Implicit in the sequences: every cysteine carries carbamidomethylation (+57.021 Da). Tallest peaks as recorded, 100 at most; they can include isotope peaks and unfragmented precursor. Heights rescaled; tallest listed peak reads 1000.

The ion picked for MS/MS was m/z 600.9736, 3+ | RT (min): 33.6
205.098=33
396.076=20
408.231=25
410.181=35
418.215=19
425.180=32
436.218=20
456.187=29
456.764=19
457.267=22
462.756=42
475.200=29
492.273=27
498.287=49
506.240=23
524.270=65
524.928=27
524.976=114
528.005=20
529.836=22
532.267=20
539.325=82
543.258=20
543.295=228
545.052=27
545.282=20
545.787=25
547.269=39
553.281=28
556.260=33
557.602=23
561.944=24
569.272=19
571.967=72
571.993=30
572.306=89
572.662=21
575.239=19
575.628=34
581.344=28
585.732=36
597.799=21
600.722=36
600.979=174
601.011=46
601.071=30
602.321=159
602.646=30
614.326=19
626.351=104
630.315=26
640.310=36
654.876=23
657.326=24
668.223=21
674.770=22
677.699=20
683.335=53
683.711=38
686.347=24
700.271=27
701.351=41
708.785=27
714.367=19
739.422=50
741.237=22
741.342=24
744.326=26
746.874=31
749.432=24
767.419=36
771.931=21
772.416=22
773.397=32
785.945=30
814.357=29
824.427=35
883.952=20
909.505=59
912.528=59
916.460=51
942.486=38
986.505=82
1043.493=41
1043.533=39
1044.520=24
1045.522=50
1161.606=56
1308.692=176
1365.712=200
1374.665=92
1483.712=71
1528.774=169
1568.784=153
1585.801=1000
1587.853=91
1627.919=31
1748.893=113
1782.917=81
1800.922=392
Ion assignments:
| m/z | ion |
|---|---|
| 543.295 | y5 |
| 1161.606 | y10 |
| 1308.692 | y11 |
| 1365.712 | y12 |
| 1528.774 | y13 |
| 1585.801 | y14 |
| 571.967 | y15^3+ |
| 436.218 | b4 |
| 640.310 | b6 |
| 572.306 | b10^2+ |
| 1044.520 | y9-18 |
| 1045.522 | y9-17 |
| 1568.784 | y14-17 |
| 418.215 | b4-18 |
| 408.231 | a4 |
| 600.979 | precursor^3+ |
| 1800.922 | precursor |
Top candidate: SKGYGFVTFRDPEAAR
Estimated confidence: 90%
Alternatives: none
Elemental formula: C81H121N23O24; Calculated mass: 1799.8955 Da; Intensity explained: 47%; Order not shown by the fragments: V7-R10, P12-R16

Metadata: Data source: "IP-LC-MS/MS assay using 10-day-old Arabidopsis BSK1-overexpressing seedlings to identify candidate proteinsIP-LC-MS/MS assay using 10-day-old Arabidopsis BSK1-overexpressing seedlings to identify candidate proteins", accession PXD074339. Sample species: Arabidopsis thaliana. Recorded for this sample: material: seedlings; time: 10 days; extract: anti-GFP immunoprecipitation. The digesting enzyme was trypsin. Fragmentation: CID; instrument: timsTOF Pro.